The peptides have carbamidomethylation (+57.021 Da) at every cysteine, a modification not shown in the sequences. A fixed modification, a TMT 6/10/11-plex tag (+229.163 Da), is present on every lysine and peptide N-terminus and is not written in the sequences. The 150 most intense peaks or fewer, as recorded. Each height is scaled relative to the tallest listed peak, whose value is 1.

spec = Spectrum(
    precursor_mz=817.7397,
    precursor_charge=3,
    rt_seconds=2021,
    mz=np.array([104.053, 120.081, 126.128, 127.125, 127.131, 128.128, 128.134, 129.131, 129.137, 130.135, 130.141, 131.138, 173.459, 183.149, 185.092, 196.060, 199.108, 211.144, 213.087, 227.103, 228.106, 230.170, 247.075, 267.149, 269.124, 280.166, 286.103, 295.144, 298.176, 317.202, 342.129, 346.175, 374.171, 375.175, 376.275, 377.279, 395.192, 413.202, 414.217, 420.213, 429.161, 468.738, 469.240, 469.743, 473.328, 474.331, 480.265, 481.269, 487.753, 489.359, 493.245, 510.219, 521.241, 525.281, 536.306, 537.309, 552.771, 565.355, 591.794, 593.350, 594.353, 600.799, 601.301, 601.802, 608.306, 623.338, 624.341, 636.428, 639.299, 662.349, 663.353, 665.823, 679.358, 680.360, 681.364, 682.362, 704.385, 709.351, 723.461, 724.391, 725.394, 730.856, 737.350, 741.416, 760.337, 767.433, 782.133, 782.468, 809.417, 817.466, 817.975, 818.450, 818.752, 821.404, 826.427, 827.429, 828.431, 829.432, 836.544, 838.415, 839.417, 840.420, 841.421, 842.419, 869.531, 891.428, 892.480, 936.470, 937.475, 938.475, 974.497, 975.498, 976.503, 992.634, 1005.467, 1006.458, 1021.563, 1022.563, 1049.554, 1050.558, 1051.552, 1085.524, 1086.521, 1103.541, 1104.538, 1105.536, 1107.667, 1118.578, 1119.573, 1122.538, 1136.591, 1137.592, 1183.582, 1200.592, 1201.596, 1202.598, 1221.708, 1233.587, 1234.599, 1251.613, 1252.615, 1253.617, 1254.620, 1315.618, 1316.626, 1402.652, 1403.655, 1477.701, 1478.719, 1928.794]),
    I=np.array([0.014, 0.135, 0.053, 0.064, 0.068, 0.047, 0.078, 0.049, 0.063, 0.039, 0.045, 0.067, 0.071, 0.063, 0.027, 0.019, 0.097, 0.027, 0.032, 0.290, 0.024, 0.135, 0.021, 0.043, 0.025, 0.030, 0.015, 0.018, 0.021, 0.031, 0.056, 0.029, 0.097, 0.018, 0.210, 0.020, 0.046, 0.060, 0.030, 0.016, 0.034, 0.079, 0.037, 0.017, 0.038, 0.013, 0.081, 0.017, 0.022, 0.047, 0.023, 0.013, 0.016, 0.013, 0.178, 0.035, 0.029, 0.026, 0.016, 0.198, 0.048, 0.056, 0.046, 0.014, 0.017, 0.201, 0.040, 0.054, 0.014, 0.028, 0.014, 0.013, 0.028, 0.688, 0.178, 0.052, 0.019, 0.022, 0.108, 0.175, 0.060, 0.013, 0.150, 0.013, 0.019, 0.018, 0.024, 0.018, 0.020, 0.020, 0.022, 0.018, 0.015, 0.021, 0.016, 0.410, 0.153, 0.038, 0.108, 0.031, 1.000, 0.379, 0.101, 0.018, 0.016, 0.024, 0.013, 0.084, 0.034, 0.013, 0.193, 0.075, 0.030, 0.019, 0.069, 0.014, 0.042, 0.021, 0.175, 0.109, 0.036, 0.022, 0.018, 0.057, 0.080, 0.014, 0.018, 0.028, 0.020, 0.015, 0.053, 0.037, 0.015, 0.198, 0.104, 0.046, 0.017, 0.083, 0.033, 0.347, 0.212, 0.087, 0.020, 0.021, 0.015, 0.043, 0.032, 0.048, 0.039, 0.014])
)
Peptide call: SYLMDPISDPEFFGSCK
Assignment confidence: 0.99
Modifications: only the fixed ones; Monoisotopic mass: 2450.1904 Da; Share of listed intensity explained: 83%; Source protein: Dynein axonemal heavy chain 7 (DNAH7, Q8WXX0); Position in protein: 3554-3570; Protein's organism: Homo sapiens; Observed mass: 2450.197 Da
Annotated peaks: 839.417: b5, 680.360: y4, 827.429: y5, 840.420: b5 13C, 1251.613: b9, 227.103: int(PE), 1252.615: b9 13C, 376.275: y1, 623.338: y3, 1200.592: y8, 593.350: b3, 974.497: y6, 681.364: y4 13C, 536.306: y2, 724.391: b4, 1049.554: b7, 828.431: y5 13C, 120.081: immonium F, 230.170: intact tag, 1050.558: b7 13C, 1201.596: y8 13C, 841.421: b5 13C2, 199.108: int(PE-CO), 374.171: int(PEF), 1253.617: b9 13C2, 936.470: b6, 480.265: b2, 128.134: tag reporter, 975.498: y6 13C, 127.131: tag reporter, 131.138: tag reporter, 127.125: tag reporter, 183.149: int(PI-CO), 129.137: tag reporter, 413.202: int(DPIS), 725.394: b4 13C, 1103.541: y7, 342.129: int(DPE), 600.799: y8^2, 1136.591: b8, 126.128: tag reporter, 682.362: y4 13C2, 129.131: tag reporter, 1477.701: b11, 594.353: b3 13C, 128.128: tag reporter, 1202.598: y8 13C2, 601.301: y8^2 13C, 130.141: tag reporter, 267.149: int(FF-CO), 1402.652: y10, 1021.563: a7, 624.341: y3 13C, 130.135: tag reporter, 829.432: y5 13C2, 1137.592: b8 13C, 1051.552: b7 13C2, 537.309: y2 13C, 429.161: int(SDPE), 937.475: b6 13C, 1403.655: y10 13C, 213.087: int(DP), 317.202: b1, 280.166: int(PIS-H2O), 976.503: y6 13C2, 414.217: y5^2, 662.349: y4-H2O, 1118.578: b8-H2O, 185.092: int(DP-CO), 211.144: int(PI), 565.355: a3, 228.106: int(PE) 13C, 487.753: y6^2, 1085.524: y7-H2O, 821.404: b5-H2O, 247.075: int(MD), 1022.563: a7 13C, 1315.618: y9, 298.176: int(PIS), 1254.620: b9 13C3, 377.279: y1 13C, 1119.573: b8-H2O 13C, 809.417: y5-H2O, 842.419: b5 13C3, 295.144: int(FF), 1086.521: y7-H2O 13C, 375.175: int(PEF) 13C, 481.269: b2 13C, 521.241: int(PEFF), 591.794: y8-H2O^2, 1316.626: y9 13C, 104.053: immonium M, 601.802: y8^2 13C2, 639.299: int(PISDPE), 663.353: y4-H2O 13C, 938.475: b6 13C2

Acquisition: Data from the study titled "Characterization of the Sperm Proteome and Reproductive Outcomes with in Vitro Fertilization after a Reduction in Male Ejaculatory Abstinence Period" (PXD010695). Origin (species): Homo sapiens. Sample conditions: material: sperm from semen; clinical group: normal. The digest was prepared with trypsin. Setup: Orbitrap Fusion, HCD.